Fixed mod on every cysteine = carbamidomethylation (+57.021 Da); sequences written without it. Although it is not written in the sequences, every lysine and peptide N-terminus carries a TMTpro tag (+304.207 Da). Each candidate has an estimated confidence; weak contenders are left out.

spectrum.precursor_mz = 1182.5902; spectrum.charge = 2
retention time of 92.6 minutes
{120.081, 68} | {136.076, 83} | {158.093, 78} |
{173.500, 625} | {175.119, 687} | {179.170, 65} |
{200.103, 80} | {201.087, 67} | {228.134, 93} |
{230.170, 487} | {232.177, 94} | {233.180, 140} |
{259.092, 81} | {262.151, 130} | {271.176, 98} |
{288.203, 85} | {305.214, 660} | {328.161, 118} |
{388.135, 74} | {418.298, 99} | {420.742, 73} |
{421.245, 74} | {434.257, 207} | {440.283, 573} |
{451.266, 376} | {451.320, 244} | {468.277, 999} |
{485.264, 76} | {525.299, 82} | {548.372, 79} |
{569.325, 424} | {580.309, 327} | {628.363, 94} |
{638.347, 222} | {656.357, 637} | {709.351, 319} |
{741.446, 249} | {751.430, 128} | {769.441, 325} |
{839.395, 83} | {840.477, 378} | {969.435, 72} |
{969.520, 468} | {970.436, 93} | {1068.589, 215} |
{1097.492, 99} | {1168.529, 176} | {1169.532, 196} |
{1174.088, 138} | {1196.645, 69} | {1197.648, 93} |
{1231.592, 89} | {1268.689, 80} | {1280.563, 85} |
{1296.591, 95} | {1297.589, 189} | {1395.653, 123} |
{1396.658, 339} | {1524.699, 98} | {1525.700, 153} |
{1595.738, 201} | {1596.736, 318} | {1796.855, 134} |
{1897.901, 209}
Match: YTSIAEVQAQMEEEYLR (confidence 99%)
Modified residues: only the fixed ones | Theoretical neutral mass: 2363.1640 Da | Bond coverage: 15 of 16 | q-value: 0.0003
Peak assignments: immonium Y (136.076) | y1-NH3 (158.093) | y1 (175.119) | internal QA (200.103) | internal AE (201.087) | internal VQ (228.134) | internal EE (259.092) | y2-NH3 (271.176) | y2 (288.203) | cleaved tag (305.214) | internal QAQ (328.161) | internal EEE (388.135) | a1 (440.283) | y3 (451.266) | b1 (468.277) | b2 (569.325) | y4 (580.309) | a3 (628.363) | b3-H2O (638.347) | b3 (656.357) | y5 (709.351) | a4 (741.446) | b4-H2O (751.430) | b4 (769.441) | b5 (840.477) | y7 (969.435) | b6 (969.520) | b7 (1068.589) | y8 (1097.492) | y9 (1168.529) | y9 M+1 (1169.532) | b8 (1196.645) | b8 M+1 (1197.648) | y10 (1296.591) | y11 (1395.653) | y12 (1524.699) | y12 M+1 (1525.700) | y13 (1595.738) | y13 M+1 (1596.736)

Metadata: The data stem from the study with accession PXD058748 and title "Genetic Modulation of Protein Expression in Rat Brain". Taxon: Rattus norvegicus. Experimental condition: material: whole brain. Proteolysis was carried out with trypsin. Recorded with HCD fragmentation (instrument: Orbitrap Fusion).